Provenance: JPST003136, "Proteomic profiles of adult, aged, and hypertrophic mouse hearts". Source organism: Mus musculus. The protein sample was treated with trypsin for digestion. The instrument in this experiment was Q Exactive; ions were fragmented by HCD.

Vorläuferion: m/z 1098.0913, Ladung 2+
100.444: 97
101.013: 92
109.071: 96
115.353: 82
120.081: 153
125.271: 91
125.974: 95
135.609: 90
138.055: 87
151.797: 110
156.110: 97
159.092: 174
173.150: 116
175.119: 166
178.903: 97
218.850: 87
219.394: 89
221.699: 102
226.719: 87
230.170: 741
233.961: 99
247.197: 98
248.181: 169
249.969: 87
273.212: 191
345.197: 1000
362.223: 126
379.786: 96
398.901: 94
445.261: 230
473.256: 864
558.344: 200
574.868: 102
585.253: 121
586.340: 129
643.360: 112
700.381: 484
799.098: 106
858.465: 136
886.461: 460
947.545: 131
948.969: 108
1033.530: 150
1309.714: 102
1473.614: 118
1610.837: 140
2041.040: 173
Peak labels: y1 +R at 175.119, y9 at 947.545, y12 +FQS at 1309.714, b1 +(tmt)-D at 345.197, b2 +Q at 473.256, b3 +L at 586.340, b4 +G at 643.360, b5 +G at 700.381, b6 +W at 886.461, b7 +F at 1033.530, a2 at 445.261, a3 at 558.344, a6 at 858.465, immonium F at 120.081, immonium W at 159.092, intact tag at 230.170
Peptide matches:
1. (tmt)-DQLGGWFQSSLLTSVATR	99%
Modified residues: a TMT 6/10/11-plex tag on the N-terminus | Calculated monoisotopic mass: 2194.1585 Da | Mass error: +4.3 ppm | Share of listed intensity explained: 61% | Cleavages seen: 9 of 17 | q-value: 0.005 | Neutral mass: 2194.168 Da